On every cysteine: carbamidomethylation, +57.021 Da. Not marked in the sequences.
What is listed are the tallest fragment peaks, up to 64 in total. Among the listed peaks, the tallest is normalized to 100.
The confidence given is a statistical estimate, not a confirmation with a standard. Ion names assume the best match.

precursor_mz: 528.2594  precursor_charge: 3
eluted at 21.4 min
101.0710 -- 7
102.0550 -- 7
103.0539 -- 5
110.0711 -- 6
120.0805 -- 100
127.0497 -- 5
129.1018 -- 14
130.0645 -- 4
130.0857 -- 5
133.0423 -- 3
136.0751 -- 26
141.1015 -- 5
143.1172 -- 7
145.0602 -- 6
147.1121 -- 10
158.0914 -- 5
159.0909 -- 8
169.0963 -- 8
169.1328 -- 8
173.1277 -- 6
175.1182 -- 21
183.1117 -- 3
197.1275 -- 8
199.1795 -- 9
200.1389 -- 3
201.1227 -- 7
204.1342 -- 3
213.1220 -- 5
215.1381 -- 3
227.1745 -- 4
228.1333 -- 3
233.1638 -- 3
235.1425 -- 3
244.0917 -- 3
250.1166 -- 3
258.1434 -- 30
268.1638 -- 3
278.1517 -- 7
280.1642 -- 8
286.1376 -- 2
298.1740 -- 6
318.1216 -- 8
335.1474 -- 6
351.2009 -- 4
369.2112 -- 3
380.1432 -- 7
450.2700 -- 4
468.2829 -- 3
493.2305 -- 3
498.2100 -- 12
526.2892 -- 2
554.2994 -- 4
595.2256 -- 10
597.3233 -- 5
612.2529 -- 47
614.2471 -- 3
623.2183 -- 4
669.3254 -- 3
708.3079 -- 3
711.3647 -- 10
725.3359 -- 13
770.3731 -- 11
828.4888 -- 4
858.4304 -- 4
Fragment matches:
  175.1182 y1
  335.1474 y2
  498.2100 y3
  612.2529 y4
  725.3359 y5
  169.0963 b2
  268.1638 b3
  369.2112 b4
  468.2829 b5
  597.3233 b6
  711.3647 b7
  858.4304 b8
  158.0914 y1-NH3
  318.1216 y2-NH3
  595.2256 y4-NH3
  708.3079 y5-NH3
  351.2009 b4-H2O
  450.2700 b5-H2O
  141.1015 a2
  169.1328 internal PV-CO
  173.1277 internal VT-CO
  183.1117 internal VT-H2O
  197.1275 internal PV
  200.1389 internal LN-CO
  201.1227 internal VT
  228.1333 internal LN
  244.0917 internal EN
  280.1642 internal PVT-H2O
  298.1740 internal PVT
  102.0550 Imm-E
  120.0805 Imm-F
  133.0423 Imm-C(cam)
  136.0751 Imm-Y
Putative peptide: APVTVENFLNYCR
Match confidence: confident, 99%
Calculated mass: 1581.7610 Da | Share of listed intensity explained: 66% | Observed mass: 1581.756 Da | Residues the ladder does not order: A1-P2

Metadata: Proteolytic enzyme: trypsin. Recorded with HCD fragmentation (instrument: Q Exactive HF).